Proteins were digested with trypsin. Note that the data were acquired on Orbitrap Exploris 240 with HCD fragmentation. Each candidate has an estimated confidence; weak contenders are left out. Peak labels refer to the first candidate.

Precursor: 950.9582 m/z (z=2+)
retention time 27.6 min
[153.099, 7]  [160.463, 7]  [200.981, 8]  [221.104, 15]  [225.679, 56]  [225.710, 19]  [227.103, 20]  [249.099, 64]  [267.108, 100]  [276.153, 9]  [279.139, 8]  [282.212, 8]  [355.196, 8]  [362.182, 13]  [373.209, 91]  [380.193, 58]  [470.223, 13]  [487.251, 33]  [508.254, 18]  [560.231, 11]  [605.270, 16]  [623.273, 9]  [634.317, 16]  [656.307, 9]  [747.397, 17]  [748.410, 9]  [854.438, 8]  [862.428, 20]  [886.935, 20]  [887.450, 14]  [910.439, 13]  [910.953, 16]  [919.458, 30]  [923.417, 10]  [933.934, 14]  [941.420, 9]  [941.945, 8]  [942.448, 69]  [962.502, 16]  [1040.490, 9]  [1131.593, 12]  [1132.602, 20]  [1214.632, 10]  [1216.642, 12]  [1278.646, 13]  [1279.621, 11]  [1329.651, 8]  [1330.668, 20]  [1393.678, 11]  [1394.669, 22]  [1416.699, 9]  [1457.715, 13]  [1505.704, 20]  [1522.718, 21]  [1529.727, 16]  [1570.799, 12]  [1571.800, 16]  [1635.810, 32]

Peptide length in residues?
The peptide is 16 residues long.

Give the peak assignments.
y2 (276.153), y3 (373.209), y4 (487.251), y5 (634.317), y6 (747.397), y7 (862.428), y10 (1131.593), y11 (1278.646), y12 (1393.678), b2 (267.108), b3 (380.193), b4 (508.254), b5 (623.273), y3-H2O (355.196), y4-NH3 (470.223), y11-CH4SO (1214.632), y13-CH4SO (1457.715), y14-CH4SO (1570.799), b2-H2O (249.099), b3-H2O (362.182), b5-H2O (605.270), p-H2O²⁺ (941.945), p-NH3²⁺ (942.448), internal PE (227.103), y14-CH4SO 13C (1571.800)

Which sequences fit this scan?
#1 EHLQDM[Oxidation]GLVDLFNPEK	almost certain, 99%

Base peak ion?
m/z 267.108 is b2: the first 2 residues (EH), charge 1+.

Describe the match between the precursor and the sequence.
The calculated value is m/z 950.9591, and the resulting error is -1.0 ppm.